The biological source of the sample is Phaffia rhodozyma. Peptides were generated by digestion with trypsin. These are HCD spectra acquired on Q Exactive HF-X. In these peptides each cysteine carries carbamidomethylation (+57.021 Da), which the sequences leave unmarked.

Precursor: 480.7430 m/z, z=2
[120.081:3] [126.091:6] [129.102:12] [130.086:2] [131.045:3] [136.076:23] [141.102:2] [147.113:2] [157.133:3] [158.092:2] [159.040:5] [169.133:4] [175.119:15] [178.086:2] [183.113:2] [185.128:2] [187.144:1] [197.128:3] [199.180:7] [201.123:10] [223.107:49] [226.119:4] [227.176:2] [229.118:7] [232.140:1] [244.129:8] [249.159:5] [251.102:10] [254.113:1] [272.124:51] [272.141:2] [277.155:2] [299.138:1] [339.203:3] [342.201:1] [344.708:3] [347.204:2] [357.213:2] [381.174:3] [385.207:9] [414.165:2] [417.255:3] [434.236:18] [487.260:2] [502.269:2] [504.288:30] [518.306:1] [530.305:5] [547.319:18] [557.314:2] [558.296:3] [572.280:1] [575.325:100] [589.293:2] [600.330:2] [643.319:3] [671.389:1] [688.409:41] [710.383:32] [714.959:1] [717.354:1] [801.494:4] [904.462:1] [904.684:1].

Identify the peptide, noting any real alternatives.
{"SYYLSTAR": "almost certain, 99%"}

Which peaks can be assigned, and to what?
a2 = 223.107; y6 = 710.383; immonium Y = 136.076; y4 = 434.236; y5 = 547.319; y1 = 175.119; b2 = 251.102; y3 = 347.204; b3 = 414.165; y1-NH3 = 158.092

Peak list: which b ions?
b2 and b3.

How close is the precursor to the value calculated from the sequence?
m/z (calc) = 480.7429; error = +0.2 ppm.